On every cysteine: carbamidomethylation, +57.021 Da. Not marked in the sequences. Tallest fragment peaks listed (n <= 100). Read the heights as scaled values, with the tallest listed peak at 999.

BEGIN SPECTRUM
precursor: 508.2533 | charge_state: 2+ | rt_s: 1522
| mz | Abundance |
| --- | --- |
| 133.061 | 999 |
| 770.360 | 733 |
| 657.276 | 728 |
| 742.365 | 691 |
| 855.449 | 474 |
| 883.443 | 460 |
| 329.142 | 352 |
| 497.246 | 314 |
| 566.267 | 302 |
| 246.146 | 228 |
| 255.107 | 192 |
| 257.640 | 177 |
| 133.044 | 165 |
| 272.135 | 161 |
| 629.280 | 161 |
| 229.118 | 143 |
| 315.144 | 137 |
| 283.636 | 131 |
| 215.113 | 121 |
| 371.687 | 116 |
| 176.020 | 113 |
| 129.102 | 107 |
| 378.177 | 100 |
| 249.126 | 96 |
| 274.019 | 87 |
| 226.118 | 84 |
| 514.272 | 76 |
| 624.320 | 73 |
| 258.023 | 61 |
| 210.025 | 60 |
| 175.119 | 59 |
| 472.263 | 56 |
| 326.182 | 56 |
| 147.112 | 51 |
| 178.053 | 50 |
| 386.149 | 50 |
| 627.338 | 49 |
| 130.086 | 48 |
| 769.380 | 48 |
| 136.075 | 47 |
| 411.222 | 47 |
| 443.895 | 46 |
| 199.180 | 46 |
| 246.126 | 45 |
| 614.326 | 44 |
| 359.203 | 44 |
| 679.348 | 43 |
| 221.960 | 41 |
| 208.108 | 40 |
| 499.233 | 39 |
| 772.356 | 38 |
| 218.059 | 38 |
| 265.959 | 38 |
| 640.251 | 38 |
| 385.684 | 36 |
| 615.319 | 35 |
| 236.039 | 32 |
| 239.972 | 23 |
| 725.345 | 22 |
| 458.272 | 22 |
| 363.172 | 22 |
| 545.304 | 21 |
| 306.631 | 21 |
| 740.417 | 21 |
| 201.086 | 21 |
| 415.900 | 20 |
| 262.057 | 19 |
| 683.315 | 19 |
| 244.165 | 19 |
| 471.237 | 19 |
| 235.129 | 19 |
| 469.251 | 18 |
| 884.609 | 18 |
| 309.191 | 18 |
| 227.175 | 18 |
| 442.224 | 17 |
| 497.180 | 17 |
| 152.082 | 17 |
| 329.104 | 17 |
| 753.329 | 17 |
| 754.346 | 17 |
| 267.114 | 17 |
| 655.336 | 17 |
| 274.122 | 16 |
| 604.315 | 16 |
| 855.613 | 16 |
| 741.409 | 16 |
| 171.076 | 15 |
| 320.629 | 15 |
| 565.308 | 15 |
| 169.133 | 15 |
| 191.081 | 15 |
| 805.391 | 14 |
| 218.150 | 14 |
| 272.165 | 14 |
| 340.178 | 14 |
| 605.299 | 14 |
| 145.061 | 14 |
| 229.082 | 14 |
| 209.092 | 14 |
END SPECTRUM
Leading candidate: DRPQCILN
Est. probability: 90%
Mods: only the fixed ones | Chemical formula: C41H70N14O14S | Bond coverage: 5 of 7 | Neutral mass: 1014.492 Da | Cleavage: one end was not made by the enzyme | Stretches of unproven order: D1-R2, P3-Q4
Ion assignments: 133.061: y1 | 770.360: b6 | 657.276: b5 | 742.365: a6 | 855.449: a7 | 883.443: b7 | 329.142: b5++ | 497.246: b4 | 246.146: y2 | 255.107: b2-NH3 | 133.044: C(cam) immonium | 272.135: b2 | 629.280: a5 | 229.118: y2-NH3 | 249.126: b4++ | 226.118: int PQ | 386.149: int PQC | 199.180: int IL-CO | 246.126: int CI-CO | 499.233: int PQCI | 640.251: b5-NH3 | 385.684: b6++ | 469.251: a4 | 227.175: int IL | 442.224: b7++ | 753.329: b6-NH3 | 274.122: int CI | 320.629: b5-NH3++

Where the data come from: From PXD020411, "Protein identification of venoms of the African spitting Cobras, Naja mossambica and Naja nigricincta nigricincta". Species in the dataset: Naja mossambica and Naja nigricincta nigricincta. Proteomic identification of the crude venoms of two southern African spitting cobras, Naja mossambica and Naja nigricincta nigricincta. Venoms were analysed after silver-stained or unstained SDS-PAGE with in-gel digestion, after acetonitrile precipitation with in-solution digestion, or without digestion; unstained gel samples were re-run with precursor exclusion lists to increase identifications. Digestion: trypsin.